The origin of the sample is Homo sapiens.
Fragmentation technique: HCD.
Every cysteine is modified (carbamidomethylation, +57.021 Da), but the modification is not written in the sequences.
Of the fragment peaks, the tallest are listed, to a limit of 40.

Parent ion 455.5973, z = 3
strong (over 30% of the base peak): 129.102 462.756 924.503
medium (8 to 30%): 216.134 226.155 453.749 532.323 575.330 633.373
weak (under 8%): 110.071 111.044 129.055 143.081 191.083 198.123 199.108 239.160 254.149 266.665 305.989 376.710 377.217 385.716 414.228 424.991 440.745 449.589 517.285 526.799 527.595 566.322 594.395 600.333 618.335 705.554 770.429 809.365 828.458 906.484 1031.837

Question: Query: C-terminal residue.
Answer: R = arginine.

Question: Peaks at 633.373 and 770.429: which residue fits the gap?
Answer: Observed 137.056, residue mass 137.059, matched to histidine (H).

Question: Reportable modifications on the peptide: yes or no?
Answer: No modifications to list.

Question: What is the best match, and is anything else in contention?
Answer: SKPKPGHTPIFR
Est. probability: 0.99

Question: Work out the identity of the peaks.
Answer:
mz,ion
110.07,immonium H
198.12,b2-H2O
199.11,b2-NH3
216.13,b2
226.16,internal KP
266.67,y4++
376.71,y6-H2O++
385.72,y6++
414.23,y7++
449.59,p-H2O+++
453.75,y8-H2O++
462.76,y8++
517.29,internal PKPGH
526.80,y9++
532.32,y4
566.32,y10-H2O++
575.33,y10++
618.34,internal PKPGHT
633.37,y5
770.43,y6
906.48,y8-H2O
924.50,y8

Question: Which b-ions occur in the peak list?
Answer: b2.

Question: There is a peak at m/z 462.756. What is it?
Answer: The m/z 462.756 peak is y8++, meaning the last 8 residues (PGHTPIFR), charge 2+.

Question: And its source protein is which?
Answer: Nuclear factor of activated T-cells, cytoplasmic 3 (NFATC3, Q12968), residues 402 to 413.